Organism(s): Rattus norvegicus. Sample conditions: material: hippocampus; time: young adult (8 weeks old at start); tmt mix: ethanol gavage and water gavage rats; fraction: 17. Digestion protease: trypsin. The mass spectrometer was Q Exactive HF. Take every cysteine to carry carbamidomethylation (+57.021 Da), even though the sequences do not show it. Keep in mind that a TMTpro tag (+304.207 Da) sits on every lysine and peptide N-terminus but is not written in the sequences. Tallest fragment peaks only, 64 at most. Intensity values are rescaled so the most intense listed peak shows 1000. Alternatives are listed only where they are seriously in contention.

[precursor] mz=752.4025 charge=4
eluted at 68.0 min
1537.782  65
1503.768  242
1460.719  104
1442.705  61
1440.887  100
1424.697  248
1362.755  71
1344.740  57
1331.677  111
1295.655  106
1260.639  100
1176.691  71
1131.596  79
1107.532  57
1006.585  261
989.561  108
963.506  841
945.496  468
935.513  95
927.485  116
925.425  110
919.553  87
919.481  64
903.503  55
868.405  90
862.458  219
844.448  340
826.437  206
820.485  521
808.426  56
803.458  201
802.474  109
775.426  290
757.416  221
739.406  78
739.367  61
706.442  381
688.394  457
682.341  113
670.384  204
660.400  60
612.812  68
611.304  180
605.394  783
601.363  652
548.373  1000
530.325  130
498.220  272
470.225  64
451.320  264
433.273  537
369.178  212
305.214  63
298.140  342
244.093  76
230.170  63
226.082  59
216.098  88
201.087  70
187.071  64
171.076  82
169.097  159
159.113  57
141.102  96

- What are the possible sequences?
  GAPASSSTPAEAELAGEGISVNTGPK (high)

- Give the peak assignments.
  {"141.102": "internal AP-CO", "169.097": "internal AP", "187.071": "internal GE", "201.087": "internal AE", "216.098": "internal NT", "226.082": "internal GEG-H2O", "244.093": "internal GEG", "298.140": "internal PAE", "305.214": "cleaved tag", "369.178": "internal PAEA", "433.273": "b2", "451.320": "y1", "498.220": "internal PAEAE", "530.325": "b3", "548.373": "y2", "601.363": "b4", "605.394": "y3", "611.304": "internal PAEAEL", "660.400": "a5", "670.384": "b5-H2O", "688.394": "b5", "706.442": "y4", "757.416": "b6-H2O", "775.426": "b6", "802.474": "y5-H2O", "803.458": "y5-NH3", "820.485": "y5", "844.448": "b7-H2O", "862.458": "b7", "919.553": "y6", "935.513": "a8", "945.496": "b8-H2O", "963.506": "b8", "989.561": "y7-NH3", "1006.585": "y7", "1131.596": "b10", "1176.691": "y9", "1260.639": "b11", "1331.677": "b12", "1344.740": "y11-H2O", "1362.755": "y11", "1442.705": "b13-H2O", "1460.719": "b13"}

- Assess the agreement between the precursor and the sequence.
  The calculated m/z is 752.4023, so the error is +0.2 ppm.

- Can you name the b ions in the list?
  b2, b3, b4, b5, b6, b7, b8, b10, b11, b12 and b13.

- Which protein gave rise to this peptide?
  Phosducin-like protein (Pdcl, Q63737), residues 35 to 60; number of other genes with the same peptide: 2.

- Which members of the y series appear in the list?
  y1, y2, y3, y4, y5, y6, y7, y9 and y11.